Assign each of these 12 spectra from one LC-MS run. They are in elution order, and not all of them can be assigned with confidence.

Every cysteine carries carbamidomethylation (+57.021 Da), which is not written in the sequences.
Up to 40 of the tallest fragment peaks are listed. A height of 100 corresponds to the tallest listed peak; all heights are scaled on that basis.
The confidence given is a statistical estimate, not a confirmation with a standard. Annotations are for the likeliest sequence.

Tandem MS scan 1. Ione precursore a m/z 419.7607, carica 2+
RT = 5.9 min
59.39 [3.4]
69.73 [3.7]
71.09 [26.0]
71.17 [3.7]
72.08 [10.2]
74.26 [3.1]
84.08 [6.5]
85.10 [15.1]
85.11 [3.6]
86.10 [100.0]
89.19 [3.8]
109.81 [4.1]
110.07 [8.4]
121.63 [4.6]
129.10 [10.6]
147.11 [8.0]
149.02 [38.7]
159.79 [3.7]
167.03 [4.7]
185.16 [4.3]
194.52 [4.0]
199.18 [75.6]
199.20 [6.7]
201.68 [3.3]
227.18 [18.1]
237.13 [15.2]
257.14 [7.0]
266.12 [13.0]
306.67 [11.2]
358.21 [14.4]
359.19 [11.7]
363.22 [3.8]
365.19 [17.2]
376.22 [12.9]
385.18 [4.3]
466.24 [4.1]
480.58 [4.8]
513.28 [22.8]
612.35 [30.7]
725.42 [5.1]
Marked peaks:
y1: 147.11
y3: 376.22
y4: 513.28
y4^2+: 257.14
y5: 612.35
y5^2+: 306.67
y6: 725.42
y6^2+: 363.22
b2: 227.18
y1-H2O: 129.10
y3-H2O: 358.21
y3-NH3: 359.19
a2: 199.18
internal-VH: 237.13
internal-HQ: 266.12
internal-VHQ: 365.19
internal-VHQT: 466.24
imm(V): 72.08
imm(K-NH3): 84.08
imm(L/I): 86.10
imm(H): 110.07
First choice: LIVHQTK 0.80; or another sequence or form 0.20

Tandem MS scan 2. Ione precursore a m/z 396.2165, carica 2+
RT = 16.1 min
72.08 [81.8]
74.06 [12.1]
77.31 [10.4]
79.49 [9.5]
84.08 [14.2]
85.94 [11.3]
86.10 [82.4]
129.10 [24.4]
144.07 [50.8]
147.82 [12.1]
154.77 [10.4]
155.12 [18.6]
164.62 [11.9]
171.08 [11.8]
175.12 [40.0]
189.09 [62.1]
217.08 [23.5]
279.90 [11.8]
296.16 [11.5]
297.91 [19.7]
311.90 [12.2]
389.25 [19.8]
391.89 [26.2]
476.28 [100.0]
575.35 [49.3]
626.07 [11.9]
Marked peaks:
y1: 175.12
y3: 389.25
y4: 476.28
y5: 575.35
b2: 217.08
a2: 189.09
imm(V): 72.08
imm(T): 74.06
imm(L/I): 86.10
First choice: DTVSTLR 0.70; or another sequence or form 0.30

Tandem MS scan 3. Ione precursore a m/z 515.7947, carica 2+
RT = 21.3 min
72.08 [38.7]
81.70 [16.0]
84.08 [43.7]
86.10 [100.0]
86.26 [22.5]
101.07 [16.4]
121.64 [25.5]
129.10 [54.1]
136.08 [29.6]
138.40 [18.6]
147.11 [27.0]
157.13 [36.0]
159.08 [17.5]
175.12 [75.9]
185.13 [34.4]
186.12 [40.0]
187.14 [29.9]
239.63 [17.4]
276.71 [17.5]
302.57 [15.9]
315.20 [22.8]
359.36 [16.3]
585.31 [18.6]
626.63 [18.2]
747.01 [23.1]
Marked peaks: no ion series assigned
First choice: unknown

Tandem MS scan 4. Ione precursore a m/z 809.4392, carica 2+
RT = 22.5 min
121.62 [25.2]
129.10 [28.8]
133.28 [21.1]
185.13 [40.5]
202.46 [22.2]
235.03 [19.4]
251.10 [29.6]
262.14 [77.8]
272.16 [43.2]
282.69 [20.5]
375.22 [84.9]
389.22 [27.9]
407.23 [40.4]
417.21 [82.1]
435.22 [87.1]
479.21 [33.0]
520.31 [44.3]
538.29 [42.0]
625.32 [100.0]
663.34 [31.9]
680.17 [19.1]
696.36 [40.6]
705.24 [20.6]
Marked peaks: no ion series assigned
First choice: unassigned

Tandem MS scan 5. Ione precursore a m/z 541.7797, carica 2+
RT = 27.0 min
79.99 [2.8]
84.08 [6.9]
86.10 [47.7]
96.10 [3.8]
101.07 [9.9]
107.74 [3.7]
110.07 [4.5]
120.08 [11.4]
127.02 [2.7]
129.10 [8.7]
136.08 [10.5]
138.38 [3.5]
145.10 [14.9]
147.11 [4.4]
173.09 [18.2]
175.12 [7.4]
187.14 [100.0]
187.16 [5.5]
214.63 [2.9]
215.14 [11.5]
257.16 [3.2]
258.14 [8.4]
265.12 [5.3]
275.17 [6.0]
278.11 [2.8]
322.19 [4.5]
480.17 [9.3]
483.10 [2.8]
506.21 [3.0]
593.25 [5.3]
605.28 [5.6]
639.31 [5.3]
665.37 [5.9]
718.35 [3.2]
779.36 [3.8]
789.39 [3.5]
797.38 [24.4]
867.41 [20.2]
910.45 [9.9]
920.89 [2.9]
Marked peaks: no ion series assigned
First choice: not identified

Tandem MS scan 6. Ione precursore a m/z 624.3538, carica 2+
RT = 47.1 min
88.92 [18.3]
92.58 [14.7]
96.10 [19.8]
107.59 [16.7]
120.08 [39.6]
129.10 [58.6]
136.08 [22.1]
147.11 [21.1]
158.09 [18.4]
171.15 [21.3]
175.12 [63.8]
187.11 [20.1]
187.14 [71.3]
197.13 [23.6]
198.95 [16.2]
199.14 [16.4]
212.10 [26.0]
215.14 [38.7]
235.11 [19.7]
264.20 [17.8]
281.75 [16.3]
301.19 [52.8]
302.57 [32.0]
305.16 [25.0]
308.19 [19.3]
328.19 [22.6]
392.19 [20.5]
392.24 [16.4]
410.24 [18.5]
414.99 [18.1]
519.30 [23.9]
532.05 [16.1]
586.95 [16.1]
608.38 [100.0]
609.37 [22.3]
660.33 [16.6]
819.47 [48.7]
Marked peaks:
y1: 147.11
y3: 301.19
y6: 608.38
y8: 819.47
y8^2+: 410.24
b3: 328.19
y1-H2O: 129.10
a2: 187.11
internal-PPL: 308.19
internal-PNPPL: 519.30
First choice: VDLTPNPPLPGK 0.80; or another sequence or form 0.20

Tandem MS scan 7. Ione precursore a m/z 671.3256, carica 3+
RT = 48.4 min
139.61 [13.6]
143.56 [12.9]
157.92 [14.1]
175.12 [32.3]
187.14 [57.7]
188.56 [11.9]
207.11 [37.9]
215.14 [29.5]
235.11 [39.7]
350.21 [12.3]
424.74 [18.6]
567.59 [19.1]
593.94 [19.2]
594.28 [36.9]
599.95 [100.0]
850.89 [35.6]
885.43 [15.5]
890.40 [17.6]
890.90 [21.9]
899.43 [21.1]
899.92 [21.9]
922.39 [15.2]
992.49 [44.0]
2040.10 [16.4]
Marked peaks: no ion series assigned
First choice: none found

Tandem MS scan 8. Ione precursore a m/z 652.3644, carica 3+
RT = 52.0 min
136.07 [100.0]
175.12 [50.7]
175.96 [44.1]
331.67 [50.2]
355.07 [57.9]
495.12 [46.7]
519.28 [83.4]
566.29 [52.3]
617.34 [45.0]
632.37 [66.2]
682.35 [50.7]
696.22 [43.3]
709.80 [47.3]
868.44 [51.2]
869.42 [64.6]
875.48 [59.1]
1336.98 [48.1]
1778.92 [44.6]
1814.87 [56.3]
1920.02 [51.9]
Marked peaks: no ion series assigned
First choice: unidentified

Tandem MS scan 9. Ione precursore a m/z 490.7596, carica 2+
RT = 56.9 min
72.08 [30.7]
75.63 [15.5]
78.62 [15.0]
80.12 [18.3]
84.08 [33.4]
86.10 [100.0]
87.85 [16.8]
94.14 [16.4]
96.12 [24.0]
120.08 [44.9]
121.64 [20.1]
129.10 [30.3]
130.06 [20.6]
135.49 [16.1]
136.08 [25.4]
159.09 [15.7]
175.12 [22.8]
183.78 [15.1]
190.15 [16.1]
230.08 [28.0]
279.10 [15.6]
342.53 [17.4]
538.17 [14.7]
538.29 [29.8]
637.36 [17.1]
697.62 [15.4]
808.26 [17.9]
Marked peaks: no ion series assigned
First choice: no confident match

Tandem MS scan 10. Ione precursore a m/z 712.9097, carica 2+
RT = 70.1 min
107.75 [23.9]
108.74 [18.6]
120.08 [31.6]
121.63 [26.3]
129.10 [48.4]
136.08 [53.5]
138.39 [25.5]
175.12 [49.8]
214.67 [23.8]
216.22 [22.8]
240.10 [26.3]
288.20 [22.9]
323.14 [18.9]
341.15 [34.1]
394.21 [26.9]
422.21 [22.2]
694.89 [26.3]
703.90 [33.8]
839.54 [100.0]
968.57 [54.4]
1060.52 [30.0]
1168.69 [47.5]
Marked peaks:
y1: 175.12
y2: 288.20
y7: 839.54
y8: 968.57
y10: 1168.69
b2-NH3: 240.10
b3-NH3: 341.15
prec-H2O^2+: 703.90
First choice: QQTVEPLVEILR 0.90

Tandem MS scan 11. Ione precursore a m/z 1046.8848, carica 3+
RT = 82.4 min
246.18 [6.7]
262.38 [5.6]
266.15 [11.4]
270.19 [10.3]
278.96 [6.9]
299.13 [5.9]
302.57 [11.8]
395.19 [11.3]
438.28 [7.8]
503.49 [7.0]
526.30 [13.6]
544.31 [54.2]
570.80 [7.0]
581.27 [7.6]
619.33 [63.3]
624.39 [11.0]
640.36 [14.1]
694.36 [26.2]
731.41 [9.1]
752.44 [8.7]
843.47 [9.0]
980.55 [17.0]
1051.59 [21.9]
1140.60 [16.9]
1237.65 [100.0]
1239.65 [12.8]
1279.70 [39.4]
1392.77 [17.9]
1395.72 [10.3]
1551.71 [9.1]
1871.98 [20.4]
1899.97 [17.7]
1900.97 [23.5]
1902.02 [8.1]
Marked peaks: no ion series assigned
First choice: not identified

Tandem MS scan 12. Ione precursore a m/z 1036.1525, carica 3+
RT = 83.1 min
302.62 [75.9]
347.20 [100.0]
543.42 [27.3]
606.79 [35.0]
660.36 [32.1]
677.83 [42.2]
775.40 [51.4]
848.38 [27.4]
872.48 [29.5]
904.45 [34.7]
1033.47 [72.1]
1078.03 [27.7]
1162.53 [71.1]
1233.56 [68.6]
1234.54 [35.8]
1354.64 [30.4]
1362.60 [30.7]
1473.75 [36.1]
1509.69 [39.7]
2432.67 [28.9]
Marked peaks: no ion series assigned
First choice: unassigned

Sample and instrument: The sample derives from Aspergillus brasiliensis CBS 101740. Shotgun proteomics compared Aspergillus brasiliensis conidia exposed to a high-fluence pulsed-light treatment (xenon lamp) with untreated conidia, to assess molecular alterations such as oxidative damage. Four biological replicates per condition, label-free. Recorded for this sample: strain: CBS 101740; material: conidia; treatment: pulsed light; dose: 1.24 J/cm2. The proteins underwent trypsin digestion. The measurements were made on Q Exactive HF.